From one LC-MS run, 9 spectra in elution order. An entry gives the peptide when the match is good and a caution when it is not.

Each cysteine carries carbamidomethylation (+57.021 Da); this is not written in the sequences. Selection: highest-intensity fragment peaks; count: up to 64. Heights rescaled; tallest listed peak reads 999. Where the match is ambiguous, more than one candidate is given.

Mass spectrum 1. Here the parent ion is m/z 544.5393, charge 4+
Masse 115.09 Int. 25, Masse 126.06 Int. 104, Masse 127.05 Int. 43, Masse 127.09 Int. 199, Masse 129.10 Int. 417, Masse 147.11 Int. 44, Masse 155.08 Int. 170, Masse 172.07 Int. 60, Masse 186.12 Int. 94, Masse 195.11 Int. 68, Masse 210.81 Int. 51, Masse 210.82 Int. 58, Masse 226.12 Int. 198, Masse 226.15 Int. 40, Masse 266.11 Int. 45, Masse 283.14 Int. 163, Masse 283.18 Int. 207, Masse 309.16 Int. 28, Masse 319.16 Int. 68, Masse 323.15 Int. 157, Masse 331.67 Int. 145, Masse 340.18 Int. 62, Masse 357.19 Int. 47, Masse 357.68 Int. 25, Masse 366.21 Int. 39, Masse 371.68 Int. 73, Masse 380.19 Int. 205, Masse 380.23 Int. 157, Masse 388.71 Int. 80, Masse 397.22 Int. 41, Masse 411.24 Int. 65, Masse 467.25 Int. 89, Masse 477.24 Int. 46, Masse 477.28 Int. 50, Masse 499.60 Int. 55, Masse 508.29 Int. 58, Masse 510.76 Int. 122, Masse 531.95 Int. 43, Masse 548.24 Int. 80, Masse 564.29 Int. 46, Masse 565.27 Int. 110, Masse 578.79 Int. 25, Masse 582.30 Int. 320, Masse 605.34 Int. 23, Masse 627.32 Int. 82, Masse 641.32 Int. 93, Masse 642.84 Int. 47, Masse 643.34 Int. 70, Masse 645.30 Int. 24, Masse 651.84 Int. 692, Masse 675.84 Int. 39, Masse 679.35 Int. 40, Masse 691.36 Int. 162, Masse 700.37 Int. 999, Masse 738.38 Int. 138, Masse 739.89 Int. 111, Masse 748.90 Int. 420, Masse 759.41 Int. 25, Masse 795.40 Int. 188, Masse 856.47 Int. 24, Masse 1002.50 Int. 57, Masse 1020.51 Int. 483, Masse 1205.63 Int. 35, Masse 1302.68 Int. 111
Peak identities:
- y1, 147.11
- y3, 319.16
- y6, 641.32
- y7, 738.38
- y8, 795.40
- y10, 1020.51
- y10(2+), 510.76
- y12, 1205.63
- y13, 1302.68
- y13(2+), 651.84
- y14(2+), 700.37
- y14(3+), 467.25
- y15(2+), 748.90
- y15(3+), 499.60
- y16(3+), 531.95
- b2, 172.07
- b4, 397.22
- b6, 582.30
- b7, 679.35
- b7(2+), 340.18
- b8(2+), 388.71
- y1-H2O, 129.10
- y10-H2O, 1002.50
- y13-H2O(2+), 642.84
- y13-NH3(2+), 643.34
- y14-H2O(2+), 691.36
- y15-H2O(2+), 739.89
- b3-NH3, 283.14
- b4-NH3, 380.19
- b6-H2O, 564.29
- b6-NH3, 565.27
- b7-NH3(2+), 331.67
- b10-NH3(2+), 477.24
- int. GP-CO, 127.09
- int. GP, 155.08
- int. GK, 186.12
- int. PP, 195.11
- int. PQ, 226.12
- int. KP, 226.15
- int. PGK, 283.18
- int. PPGK, 380.23
- int. KPQG, 411.24
- int. PPPGK, 477.28
- int. PGKPQ, 508.29
- int. PPGKPQ, 605.34
Potential peptides:
1. GNKPQGPPPPGKPQGPPPQGDK, probability 0.99
Theoretical neutral mass: 2174.1232 Da; Error: +2.2 ppm; Share of listed intensity explained: 88%; Bonds covered: 13 of 21; Order taken from the database: G1-N2, K3-P4, Q5-G6, G11-K12, P13-Q14, P17-Q19, G20-D21

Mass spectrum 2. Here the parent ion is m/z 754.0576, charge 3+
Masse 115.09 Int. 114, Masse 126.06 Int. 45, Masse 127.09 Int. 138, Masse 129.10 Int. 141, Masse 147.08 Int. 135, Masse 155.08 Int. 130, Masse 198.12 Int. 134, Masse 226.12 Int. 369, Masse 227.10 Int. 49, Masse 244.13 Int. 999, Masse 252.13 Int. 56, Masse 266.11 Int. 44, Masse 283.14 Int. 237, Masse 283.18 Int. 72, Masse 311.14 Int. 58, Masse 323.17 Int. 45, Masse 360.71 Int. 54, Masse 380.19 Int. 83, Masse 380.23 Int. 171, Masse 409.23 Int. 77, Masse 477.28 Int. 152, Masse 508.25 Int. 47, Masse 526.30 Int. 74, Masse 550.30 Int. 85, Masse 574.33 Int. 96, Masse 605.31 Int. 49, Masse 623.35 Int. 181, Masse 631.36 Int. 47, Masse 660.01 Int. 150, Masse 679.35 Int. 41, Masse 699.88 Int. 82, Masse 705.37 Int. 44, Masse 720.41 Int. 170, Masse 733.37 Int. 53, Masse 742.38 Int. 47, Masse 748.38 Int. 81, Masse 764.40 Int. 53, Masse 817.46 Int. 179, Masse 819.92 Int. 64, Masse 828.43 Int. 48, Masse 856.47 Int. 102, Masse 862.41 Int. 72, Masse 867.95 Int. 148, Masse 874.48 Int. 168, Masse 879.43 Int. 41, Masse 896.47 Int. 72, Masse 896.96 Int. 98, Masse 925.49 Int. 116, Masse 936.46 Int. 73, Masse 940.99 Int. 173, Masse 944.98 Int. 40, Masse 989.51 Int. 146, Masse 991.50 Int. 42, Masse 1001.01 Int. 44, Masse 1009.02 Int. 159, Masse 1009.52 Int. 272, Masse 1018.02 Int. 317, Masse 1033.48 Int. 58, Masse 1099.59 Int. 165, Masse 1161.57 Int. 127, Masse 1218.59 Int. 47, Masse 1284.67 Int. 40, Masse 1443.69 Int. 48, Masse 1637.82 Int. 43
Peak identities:
- y1, 147.08
- y2, 244.13
- y5, 526.30
- y6, 623.35
- y7, 720.41
- y7(2+), 360.71
- y8, 817.46
- y8(2+), 409.23
- y9, 874.48
- y11, 1099.59
- y11(2+), 550.30
- y14(2+), 699.88
- y15(2+), 764.40
- y16(2+), 828.43
- y18(2+), 940.99
- y19(2+), 989.51
- y19(3+), 660.01
- y20(2+), 1018.02
- b2, 226.12
- b3, 283.14
- b4, 380.19
- b6, 605.31
- b7, 733.37
- b8, 862.41
- b10, 1033.48
- b11, 1161.57
- b14, 1443.69
- b16, 1637.82
- b19(2+), 944.98
- b20(2+), 1009.02
- y2-NH3, 227.10
- y16-NH3(2+), 819.92
- y20-NH3(2+), 1009.52
- b3-NH3, 266.11
- b19-NH3(2+), 936.46
- a2, 198.12
- a7, 705.37
- precursor-NH3(3+), 748.38
- int. GP-CO, 127.09
- int. GP, 155.08
- int. GPP, 252.13
- int. PGK, 283.18
- int. PPQ, 323.17
- int. PPGK, 380.23
- int. PPPGK, 477.28
- int. PPPPGK, 574.33
Potential peptides:
1. PQGPPQQEGNKPQGPPPPGKPQ, probability 0.99
Theoretical neutral mass: 2259.1396 Da; Error: +5.0 ppm; Share of listed intensity explained: 83%; Bonds covered: 16 of 21; Source protein: Basic salivary proline-rich protein 4 (PRB4, P10163); Taxon: Homo sapiens; Order taken from the database: P1-Q2, P5-Q6, G9-N10, P12-Q13, P18-G19

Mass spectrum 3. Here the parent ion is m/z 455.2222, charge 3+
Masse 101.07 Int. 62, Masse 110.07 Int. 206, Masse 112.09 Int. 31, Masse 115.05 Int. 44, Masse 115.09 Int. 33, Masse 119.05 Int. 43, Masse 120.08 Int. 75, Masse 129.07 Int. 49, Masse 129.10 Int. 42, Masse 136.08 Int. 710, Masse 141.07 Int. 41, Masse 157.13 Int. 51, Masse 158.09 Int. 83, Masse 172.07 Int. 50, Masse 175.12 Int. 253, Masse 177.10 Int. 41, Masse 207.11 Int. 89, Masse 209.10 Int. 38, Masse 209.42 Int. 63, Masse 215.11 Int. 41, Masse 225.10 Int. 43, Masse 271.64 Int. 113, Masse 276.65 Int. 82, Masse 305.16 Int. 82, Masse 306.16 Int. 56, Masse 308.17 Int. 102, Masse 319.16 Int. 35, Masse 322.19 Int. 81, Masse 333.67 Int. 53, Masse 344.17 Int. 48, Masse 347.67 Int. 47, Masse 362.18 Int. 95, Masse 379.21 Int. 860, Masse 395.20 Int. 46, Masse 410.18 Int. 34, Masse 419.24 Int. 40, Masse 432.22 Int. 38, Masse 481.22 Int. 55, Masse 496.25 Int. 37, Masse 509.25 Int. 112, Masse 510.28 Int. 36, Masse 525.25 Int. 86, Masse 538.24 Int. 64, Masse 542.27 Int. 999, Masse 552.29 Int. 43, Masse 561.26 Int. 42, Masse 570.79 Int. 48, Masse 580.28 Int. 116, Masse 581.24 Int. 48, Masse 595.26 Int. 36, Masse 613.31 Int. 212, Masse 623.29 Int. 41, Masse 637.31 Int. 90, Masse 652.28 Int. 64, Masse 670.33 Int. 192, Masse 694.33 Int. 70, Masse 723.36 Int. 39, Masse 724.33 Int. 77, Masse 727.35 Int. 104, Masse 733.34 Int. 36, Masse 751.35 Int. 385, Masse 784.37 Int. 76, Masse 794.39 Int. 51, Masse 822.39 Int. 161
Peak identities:
- y1, 175.12
- y2, 322.19
- y3, 379.21
- y4, 542.27
- y4(2+), 271.64
- y5, 613.31
- y6, 670.33
- y7, 727.35
- y8, 784.37
- b3, 308.17
- b4, 395.20
- b6, 509.25
- b7, 580.28
- b8, 637.31
- b8(2+), 319.16
- b9, 694.33
- b9(2+), 347.67
- b10, 751.35
- b11, 822.39
- y1-NH3, 158.09
- y2-NH3, 305.16
- y3-NH3, 362.18
- y4-NH3, 525.25
- b10-H2O, 733.34
- a7, 552.29
- a11, 794.39
- int. GA-CO, 101.07
- int. GG, 115.05
- int. GA, 129.07
- int. GGG, 172.07
- int. AH, 209.10
- int. HS, 225.10
- immonium H, 110.07
- immonium R-NH3, 112.09
- immonium F, 120.08
- immonium Y, 136.08
Potential peptides:
1. VAHSGGAGGGAYGFR, probability 0.99
Theoretical neutral mass: 1362.6429 Da; Error: +1.4 ppm; Share of listed intensity explained: 81%; Bonds covered: 11 of 14; Source protein: Keratin, type II cytoskeletal 3 (KRT3, P12035); Taxon: Homo sapiens; Order taken from the database: V1-H3

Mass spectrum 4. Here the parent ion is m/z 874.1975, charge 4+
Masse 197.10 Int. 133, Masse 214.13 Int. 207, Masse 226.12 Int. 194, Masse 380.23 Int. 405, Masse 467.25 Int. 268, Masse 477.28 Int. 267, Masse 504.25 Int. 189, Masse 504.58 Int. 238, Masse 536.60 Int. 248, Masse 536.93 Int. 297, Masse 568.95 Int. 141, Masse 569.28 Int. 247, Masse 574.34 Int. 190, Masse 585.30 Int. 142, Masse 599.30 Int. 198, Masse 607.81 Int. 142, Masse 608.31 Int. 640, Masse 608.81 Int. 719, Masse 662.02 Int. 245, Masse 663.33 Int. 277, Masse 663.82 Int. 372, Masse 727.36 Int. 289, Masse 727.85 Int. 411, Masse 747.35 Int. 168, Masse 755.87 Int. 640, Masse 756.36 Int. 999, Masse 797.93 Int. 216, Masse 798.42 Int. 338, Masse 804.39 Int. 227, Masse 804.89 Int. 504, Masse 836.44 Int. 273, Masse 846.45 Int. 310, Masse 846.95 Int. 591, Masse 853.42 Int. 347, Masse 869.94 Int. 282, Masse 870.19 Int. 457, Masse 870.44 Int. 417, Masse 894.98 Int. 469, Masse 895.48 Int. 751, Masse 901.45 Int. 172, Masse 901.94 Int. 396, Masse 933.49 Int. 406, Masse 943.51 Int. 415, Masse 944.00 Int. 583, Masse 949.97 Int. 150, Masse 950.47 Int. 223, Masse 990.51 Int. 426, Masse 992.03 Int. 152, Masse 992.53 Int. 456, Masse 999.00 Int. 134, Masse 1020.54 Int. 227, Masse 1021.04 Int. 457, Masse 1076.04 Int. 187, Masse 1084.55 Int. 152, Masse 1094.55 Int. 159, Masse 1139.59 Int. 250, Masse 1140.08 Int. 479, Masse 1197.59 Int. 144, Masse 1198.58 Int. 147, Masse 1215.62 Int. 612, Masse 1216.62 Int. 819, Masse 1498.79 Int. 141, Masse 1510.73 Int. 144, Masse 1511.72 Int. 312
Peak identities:
- y8, 836.44
- y9, 933.49
- y9(2+), 467.25
- y10, 990.51
- y12, 1215.62
- y12(2+), 608.31
- y16(2+), 797.93
- y17(2+), 846.45
- y18(2+), 894.98
- y19(2+), 943.51
- y20(2+), 992.03
- y21(2+), 1020.54
- b2, 214.13
- b12, 1197.59
- b12(2+), 599.30
- b13(2+), 663.33
- b14(2+), 727.85
- b15, 1511.72
- b15(2+), 756.36
- b15(3+), 504.58
- b16(2+), 804.89
- b16(3+), 536.93
- b17(2+), 853.42
- b17(3+), 569.28
- b18(2+), 901.94
- b19(2+), 950.47
- b20(2+), 999.00
- b22(2+), 1076.04
- b23(2+), 1140.08
- y2-H2O, 226.12
- y12-NH3, 1198.58
- b2-NH3, 197.10
- b15-H2O(2+), 747.35
- b31-NH3(2+), 1510.73
- precursor-NH3(4+), 869.94
- int. PPGK, 380.23
- int. PPPGK, 477.28
- int. PPPPGK, 574.34
- y12(2+) M+1, 608.81
- b13(2+) M+1, 663.82
- y16(2+) M+1, 798.42
- y17(2+) M+1, 846.95
- precursor-NH3(4+) M+1, 870.19
- precursor-NH3(4+) M+2, 870.44
- y18(2+) M+1, 895.48
- y19(2+) M+1, 944.00
- y21(2+) M+1, 1021.04
Potential peptides:
1. GRPQGPPQQGGHQQ(deam)GPPPPPPGKPQGPPPQGGRPQ, probability 0.45
2. GRPQGPPQQGGHQ(deam)QGPPPPPPGKPQGPPPQGGRPQ, probability 0.35

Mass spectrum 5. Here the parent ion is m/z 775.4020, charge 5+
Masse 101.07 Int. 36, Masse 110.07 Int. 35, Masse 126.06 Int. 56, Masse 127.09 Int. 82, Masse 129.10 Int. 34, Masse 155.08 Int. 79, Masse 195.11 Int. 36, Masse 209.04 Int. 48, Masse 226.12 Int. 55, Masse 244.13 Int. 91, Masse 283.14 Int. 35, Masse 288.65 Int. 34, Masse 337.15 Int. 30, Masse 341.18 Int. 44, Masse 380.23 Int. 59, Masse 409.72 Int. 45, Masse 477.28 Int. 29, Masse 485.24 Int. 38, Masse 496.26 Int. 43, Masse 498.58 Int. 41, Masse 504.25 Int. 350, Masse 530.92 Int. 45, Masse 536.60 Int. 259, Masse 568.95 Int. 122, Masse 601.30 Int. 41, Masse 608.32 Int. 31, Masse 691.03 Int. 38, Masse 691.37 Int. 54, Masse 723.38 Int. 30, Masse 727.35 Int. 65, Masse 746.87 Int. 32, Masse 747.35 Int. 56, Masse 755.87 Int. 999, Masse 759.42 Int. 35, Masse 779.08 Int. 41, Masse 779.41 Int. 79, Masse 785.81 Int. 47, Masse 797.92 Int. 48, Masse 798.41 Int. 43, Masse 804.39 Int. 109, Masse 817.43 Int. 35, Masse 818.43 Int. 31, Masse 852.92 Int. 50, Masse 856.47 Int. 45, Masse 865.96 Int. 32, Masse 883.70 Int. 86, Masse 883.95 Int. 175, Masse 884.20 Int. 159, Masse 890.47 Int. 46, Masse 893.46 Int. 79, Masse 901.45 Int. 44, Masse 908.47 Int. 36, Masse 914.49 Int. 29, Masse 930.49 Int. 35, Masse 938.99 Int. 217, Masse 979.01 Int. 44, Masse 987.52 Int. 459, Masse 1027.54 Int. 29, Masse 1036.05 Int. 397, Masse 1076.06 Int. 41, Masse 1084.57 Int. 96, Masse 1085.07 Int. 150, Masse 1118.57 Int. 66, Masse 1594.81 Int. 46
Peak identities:
- y2, 244.13
- y3, 341.18
- y7, 779.41
- y9, 893.46
- y11, 1118.57
- y12(2+), 608.32
- y16, 1594.81
- y16(2+), 797.92
- y18(2+), 890.47
- y19(2+), 938.99
- y20(2+), 987.52
- y21(2+), 1036.05
- y21(3+), 691.03
- y22(2+), 1084.57
- y22(3+), 723.38
- b5, 496.26
- b8, 818.43
- b8(2+), 409.72
- b14(2+), 727.35
- b14(3+), 485.24
- b15(2+), 755.87
- b15(3+), 504.25
- b16(2+), 804.39
- b16(3+), 536.60
- b17(2+), 852.92
- b17(3+), 568.95
- b18(2+), 901.45
- b18(3+), 601.30
- y2-H2O, 226.12
- y19-NH3(2+), 930.49
- y20-NH3(2+), 979.01
- y21-NH3(2+), 1027.54
- y22-NH3(2+), 1076.06
- b6-NH3(2+), 288.65
- b15-H2O(2+), 746.87
- b15-NH3(2+), 747.35
- int. GP-CO, 127.09
- int. GP, 155.08
- int. PP, 195.11
- int. PQG, 283.14
- int. PPGK, 380.23
- int. PPPGK, 477.28
- immonium Q, 101.07
- immonium H, 110.07
- y21(3+) M+1, 691.37
- y22(2+) M+1, 1085.07
Potential peptides:
1. GRPQGPPQQGGHQQGPPPPPPGKPQGPPPQGGRPQGPPQ via the M+1 peak, probability 0.90
Theoretical neutral mass: 3870.9527 Da; Share of listed intensity explained: 83%; Bonds covered: 17 of 38; Source protein: Salivary acidic proline-rich phosphoprotein 1/2 (PRH1, P02810); Taxon: Homo sapiens; Order taken from the database: G1-G5, P6-Q8, Q9-Q14, G22-K23, P24-P27, P29-Q30, R33-G36, P38-Q39

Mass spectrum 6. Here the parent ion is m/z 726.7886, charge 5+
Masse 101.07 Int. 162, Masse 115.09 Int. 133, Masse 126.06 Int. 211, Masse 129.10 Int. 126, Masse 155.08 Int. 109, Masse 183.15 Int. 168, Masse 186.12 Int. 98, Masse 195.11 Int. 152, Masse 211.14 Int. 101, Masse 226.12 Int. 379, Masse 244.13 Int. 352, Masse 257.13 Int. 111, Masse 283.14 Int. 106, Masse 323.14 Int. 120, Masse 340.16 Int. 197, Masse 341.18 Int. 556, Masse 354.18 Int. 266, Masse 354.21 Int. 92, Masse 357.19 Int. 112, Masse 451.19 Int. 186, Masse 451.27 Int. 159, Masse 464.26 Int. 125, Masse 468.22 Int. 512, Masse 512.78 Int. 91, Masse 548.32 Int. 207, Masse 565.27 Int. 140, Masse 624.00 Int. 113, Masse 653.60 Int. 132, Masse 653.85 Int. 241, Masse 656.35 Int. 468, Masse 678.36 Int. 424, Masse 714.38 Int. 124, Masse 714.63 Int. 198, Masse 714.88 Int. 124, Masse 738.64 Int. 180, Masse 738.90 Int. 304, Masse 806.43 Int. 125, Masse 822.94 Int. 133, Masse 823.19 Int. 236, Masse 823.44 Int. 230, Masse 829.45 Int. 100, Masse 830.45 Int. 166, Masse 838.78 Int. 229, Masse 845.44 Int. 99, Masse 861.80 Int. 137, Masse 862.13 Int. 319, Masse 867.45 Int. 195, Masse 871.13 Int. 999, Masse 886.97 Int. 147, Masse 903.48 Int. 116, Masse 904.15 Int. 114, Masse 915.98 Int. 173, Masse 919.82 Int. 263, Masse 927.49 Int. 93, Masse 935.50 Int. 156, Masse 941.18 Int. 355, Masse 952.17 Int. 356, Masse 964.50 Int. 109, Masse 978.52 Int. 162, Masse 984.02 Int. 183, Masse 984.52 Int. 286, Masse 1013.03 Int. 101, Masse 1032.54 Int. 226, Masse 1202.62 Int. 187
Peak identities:
- y2, 244.13
- y3, 341.18
- y16(2+), 867.45
- y17(2+), 915.98
- y18(2+), 964.50
- y19(2+), 1013.03
- y23(2+), 1202.62
- y27(3+), 919.82
- y28(3+), 952.17
- y29(3+), 984.52
- b3, 340.16
- b4, 468.22
- b5, 565.27
- b6, 678.36
- y2-H2O, 226.12
- b3-NH3, 323.14
- b4-NH3, 451.19
- int. PQG, 283.14
- int. PQQ, 354.18
- int. KPQ, 354.21
- int. PPAGK, 451.27
- int. PPPAGK, 548.32
- immonium Q, 101.07
Potential peptides:
1. NPQQPLPPPAGKPQGPPPPPQGGRPHRPPQGQPPQ via the M+1 peak, probability 0.90
Theoretical neutral mass: 3627.8923 Da; Share of listed intensity explained: 42%; Bonds covered: 13 of 34; Source protein: Basic salivary proline-rich protein 3 (PRB3, Q04118); Taxon: Homo sapiens; Order taken from the database: N1-Q3, P9-K12, P13-P16, P20-Q32, P34-Q35

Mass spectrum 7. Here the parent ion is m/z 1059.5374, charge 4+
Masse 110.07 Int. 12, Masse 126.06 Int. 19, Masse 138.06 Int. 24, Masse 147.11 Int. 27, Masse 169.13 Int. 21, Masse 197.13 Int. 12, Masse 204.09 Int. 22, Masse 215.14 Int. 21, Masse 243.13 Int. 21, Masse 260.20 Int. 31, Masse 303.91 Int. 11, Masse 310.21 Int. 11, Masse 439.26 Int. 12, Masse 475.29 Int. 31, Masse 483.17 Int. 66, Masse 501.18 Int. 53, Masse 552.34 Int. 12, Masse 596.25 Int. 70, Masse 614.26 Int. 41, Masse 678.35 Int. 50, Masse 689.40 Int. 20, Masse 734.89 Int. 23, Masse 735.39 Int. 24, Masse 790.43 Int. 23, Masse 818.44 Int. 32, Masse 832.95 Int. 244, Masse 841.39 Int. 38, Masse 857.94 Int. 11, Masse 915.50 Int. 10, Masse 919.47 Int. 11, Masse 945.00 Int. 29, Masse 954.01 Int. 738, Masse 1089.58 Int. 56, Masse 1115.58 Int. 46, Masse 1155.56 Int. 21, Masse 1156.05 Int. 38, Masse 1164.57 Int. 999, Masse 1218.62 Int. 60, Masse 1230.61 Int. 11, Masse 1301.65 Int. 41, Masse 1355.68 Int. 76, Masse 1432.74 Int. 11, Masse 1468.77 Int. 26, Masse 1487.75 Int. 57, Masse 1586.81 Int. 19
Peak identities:
- y1, 147.11
- y2, 260.20
- y4, 475.29
- y7, 790.43
- y8, 919.47
- y10, 1089.58
- y11, 1218.62
- y12, 1355.68
- y12(2+), 678.35
- y13, 1468.77
- y13(2+), 734.89
- y15(2+), 832.95
- y17(2+), 954.01
- y17-H2O(2+), 945.00
- int. PV-CO, 169.13
- int. PV, 197.13
- int. TL, 215.14
- int. LE, 243.13
- int. PVL, 310.21
- int. LEPV, 439.26
- immonium H, 110.07
- y13(2+) M+1, 735.39
Potential peptides:
1. (carb)-LTGTSESLLDNLGNDLSNVVDKLEPVLHEGLETVDNTLK, probability 0.90
Theoretical neutral mass: 4234.1493 Da; Error: -6.8 ppm; Share of listed intensity explained: 48%; Bonds covered: 11 of 38; Source protein: BPI fold-containing family A member 2 (BPIFA2, Q96DR5); Taxon: Homo sapiens; Order taken from the database: L1-K22, L23-E24, P25-V26, G30-L31, T33-D35, N36-T37

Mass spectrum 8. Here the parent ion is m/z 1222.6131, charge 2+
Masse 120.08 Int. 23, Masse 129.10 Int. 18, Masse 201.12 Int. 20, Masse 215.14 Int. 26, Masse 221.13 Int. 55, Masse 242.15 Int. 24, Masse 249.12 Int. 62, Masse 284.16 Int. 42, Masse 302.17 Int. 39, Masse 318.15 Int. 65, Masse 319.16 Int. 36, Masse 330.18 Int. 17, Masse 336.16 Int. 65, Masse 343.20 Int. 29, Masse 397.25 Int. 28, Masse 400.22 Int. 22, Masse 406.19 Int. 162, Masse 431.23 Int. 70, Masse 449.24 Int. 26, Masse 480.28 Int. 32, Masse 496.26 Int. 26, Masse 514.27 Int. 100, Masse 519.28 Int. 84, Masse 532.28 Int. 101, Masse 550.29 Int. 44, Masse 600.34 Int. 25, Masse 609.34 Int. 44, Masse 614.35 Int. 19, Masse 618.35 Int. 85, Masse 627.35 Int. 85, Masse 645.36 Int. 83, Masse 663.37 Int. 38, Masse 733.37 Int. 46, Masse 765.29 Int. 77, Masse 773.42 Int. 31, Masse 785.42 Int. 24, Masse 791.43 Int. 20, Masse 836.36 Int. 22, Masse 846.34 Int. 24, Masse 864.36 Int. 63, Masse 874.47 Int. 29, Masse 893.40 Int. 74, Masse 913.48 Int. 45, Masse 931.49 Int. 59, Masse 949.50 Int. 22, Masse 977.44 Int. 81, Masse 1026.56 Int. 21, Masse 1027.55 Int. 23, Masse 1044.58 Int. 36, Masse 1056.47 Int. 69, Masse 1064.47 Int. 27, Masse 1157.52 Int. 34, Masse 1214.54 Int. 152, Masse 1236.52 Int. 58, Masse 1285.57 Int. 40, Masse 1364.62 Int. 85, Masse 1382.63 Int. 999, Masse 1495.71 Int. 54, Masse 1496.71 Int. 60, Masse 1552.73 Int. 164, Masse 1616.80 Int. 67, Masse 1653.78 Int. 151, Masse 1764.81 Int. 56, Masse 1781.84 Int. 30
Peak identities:
- y3, 319.16
- y4, 406.19
- y5, 519.28
- y6, 618.35
- y7, 733.37
- y8, 893.40
- y9, 1056.47
- y10, 1157.52
- y11, 1214.54
- y12, 1285.57
- y13, 1382.63
- y14, 1495.71
- y15, 1552.73
- y16, 1653.78
- y17, 1781.84
- b2, 249.12
- b3, 336.16
- b4, 449.24
- b5, 550.29
- b6, 663.37
- b7, 791.43
- b9, 949.50
- y1-H2O, 129.10
- y6-H2O, 600.34
- y13-H2O, 1364.62
- y17-NH3, 1764.81
- b3-H2O, 318.15
- b4-H2O, 431.23
- b5-H2O, 532.28
- b6-H2O, 645.36
- b7-H2O, 773.42
- b8-H2O, 874.47
- b9-H2O, 931.49
- b10-H2O, 1044.58
- a2, 221.13
- int. SL, 201.12
- int. LT, 215.14
- int. LQ, 242.15
- int. SLT-H2O, 284.16
- int. SLT, 302.17
- int. TLQ, 343.20
- int. LQTG, 400.22
- immonium F, 120.08
- y14 M+1, 1496.71
Potential peptides:
1. TFSLTLQTGLPAGTYCDVISGDK, probability 0.99
Theoretical neutral mass: 2443.1941 Da; Error: +7.2 ppm; Share of listed intensity explained: 80%; Bonds covered: 19 of 22; Order taken from the database: T1-F2, G21-K23

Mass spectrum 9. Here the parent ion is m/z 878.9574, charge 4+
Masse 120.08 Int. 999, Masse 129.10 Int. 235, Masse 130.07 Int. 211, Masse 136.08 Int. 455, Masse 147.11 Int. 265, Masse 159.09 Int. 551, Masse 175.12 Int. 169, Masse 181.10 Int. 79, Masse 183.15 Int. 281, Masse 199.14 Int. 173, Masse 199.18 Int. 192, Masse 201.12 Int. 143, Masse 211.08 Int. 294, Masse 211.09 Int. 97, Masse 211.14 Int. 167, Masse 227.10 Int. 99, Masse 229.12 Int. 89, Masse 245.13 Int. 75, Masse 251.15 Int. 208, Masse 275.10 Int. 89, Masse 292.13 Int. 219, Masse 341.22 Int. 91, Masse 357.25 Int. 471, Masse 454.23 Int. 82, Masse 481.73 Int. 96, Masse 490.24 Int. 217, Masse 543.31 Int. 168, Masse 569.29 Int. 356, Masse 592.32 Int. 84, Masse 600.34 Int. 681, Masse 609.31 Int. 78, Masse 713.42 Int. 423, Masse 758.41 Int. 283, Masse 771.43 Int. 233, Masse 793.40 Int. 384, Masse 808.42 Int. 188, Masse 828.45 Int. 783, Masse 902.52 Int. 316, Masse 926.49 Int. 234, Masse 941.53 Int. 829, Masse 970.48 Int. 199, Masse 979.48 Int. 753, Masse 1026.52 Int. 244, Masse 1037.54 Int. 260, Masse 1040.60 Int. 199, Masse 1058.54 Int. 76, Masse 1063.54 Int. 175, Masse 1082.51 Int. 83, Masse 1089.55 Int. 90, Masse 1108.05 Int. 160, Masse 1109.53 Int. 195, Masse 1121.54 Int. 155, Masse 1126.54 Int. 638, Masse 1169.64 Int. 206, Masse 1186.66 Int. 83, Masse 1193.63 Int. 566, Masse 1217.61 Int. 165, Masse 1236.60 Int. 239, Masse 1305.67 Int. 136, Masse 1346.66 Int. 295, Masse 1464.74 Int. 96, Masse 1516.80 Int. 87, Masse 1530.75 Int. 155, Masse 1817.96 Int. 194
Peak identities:
- y1, 147.11
- y3, 357.25
- y5, 543.31
- y6, 600.34
- y7, 713.42
- y8, 828.45
- y9, 941.53
- y10, 1040.60
- y11, 1169.64
- y16, 1817.96
- y1-H2O, 129.10
- immonium F, 120.08
- immonium Y, 136.08
- immonium W, 159.09
Potential peptides:
1. KLHNLN(deam)SNWFPAGSKPFIYQEVIDLGGEPIK, probability 0.35
2. KLHN(deam)LNSNWFPAGSKPFIYQEVIDLGGEPIK, probability 0.35
3. KLHNLNSN(deam)WFPAGSKPFIYQEVIDLGGEPIK, probability 0.15

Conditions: The specimen is from Homo sapiens. Sample details: material: stimulated saliva; extract: LysC and trypsin digest; method: nano-LC C18 reversed phase, Q Exactive HF, top12 DDA HCD. Spectra were acquired by HCD fragmentation.